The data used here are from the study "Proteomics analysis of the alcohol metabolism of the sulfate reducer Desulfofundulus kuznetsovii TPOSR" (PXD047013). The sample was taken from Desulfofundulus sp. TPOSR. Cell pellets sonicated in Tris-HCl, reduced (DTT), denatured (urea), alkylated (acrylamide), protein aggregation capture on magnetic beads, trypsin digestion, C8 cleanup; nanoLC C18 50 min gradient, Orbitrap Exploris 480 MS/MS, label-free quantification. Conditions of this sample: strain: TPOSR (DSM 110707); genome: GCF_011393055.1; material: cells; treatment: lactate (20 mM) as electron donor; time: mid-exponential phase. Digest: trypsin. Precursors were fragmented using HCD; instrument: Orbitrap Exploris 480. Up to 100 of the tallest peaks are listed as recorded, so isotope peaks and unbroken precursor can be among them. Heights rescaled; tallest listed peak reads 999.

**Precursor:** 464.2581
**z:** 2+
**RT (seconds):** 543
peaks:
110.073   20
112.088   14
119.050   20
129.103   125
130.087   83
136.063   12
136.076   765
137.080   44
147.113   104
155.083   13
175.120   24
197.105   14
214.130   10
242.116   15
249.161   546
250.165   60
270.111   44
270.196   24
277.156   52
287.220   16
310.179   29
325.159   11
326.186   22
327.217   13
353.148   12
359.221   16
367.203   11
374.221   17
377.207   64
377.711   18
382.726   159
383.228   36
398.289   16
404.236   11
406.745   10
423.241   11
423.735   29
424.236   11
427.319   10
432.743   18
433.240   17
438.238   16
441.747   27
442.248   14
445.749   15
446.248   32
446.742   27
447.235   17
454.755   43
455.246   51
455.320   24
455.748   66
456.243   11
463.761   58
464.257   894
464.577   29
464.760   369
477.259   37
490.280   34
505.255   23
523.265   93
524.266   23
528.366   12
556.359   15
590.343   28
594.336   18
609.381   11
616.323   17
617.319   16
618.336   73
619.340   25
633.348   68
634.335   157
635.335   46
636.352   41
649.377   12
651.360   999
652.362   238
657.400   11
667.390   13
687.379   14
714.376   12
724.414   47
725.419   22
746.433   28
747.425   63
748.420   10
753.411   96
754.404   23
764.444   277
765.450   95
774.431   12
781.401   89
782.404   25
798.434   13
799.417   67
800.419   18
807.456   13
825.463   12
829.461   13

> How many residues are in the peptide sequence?
Residue count: 7.

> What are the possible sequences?
YIGRQYK [confident]

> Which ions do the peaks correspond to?
112.088 is imm(R-NH3); 129.103 is y(1)-H2O; 130.087 is y(1)-NH3; 136.076 is imm(Y); 137.080 is imm(Y) iso1; 147.113 is y(1); 214.130 is internal GR; 249.161 is a(2); 250.165 is a(2) iso1; 277.156 is b(2); 310.179 is y(2); 326.186 is y(5)²⁺; 327.217 is internal IGR; 382.726 is y(6)²⁺; 383.228 is y(6)²⁺ iso1; 438.238 is y(3); 455.748 is precursor-NH3²⁺; 464.257 is precursor²⁺; 464.760 is precursor²⁺ iso1; 490.280 is b(4); 505.255 is internal GRQY; 590.343 is a(5); 594.336 is y(4); 618.336 is b(5); 619.340 is b(5) iso1; 634.335 is y(5)-NH3; 635.335 is y(5)-NH3 iso1; 651.360 is y(5); 652.362 is y(5) iso1; 747.425 is y(6)-NH3; 753.411 is a(6); 764.444 is y(6); 765.450 is y(6) iso1; 781.401 is b(6); 782.404 is b(6) iso1

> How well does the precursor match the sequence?
The theoretical m/z is 464.2560, which gives an error of +4.6 ppm.

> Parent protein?
Aminotransferase (GFC01_16665, A0A6N7IXG5, Desulfofundulus thermobenzoicus), residues 331 to 337; the same sequence is also encoded elsewhere (other genes: 1).

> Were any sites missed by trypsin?
1 (after R4).